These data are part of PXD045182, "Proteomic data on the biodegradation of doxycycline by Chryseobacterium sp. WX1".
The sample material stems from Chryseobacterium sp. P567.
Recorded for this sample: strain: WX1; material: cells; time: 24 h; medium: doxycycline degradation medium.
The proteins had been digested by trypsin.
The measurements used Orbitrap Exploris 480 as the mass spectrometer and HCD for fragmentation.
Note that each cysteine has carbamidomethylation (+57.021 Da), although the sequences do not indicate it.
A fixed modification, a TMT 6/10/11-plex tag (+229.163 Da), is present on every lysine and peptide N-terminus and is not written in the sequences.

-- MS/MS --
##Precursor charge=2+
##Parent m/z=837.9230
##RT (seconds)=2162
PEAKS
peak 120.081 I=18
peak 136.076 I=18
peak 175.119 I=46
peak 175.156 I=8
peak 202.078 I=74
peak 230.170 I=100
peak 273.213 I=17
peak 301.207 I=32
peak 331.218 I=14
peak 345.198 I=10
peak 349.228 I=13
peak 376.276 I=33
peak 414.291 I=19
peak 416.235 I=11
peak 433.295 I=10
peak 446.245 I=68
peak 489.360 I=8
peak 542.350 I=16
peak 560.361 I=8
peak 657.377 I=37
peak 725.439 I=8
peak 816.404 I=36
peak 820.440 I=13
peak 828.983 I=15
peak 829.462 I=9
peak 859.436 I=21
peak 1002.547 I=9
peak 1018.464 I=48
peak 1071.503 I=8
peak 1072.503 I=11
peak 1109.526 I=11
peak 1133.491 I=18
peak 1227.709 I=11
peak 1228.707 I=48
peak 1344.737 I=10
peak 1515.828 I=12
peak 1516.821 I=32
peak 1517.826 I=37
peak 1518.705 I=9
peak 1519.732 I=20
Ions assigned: y1 = 175.119, y6 = 816.404, y8 = 1018.464, y9 = 1133.491, b1 = 301.207, b2 = 414.291, b3 = 542.350, b4 = 657.377, b6 = 859.436, b8 = 1109.526, a1 = 273.213, imm. F = 120.081, imm. Y = 136.076, intact tag = 230.170
Call: ALQN[Deamidated]SDYSLFMR - very high
Modified residues: deamidation on N4; Molecular formula: C71[13C]4H116N17[15N]O23S; Precursor error: +1.7 ppm; Share of listed intensity explained: 46%; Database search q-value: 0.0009; From protein: GNAT family N-acetyltransferase (EU348_10545, A0A411DMJ9); Position in protein: 50-61; Observed mass: 1673.831 Da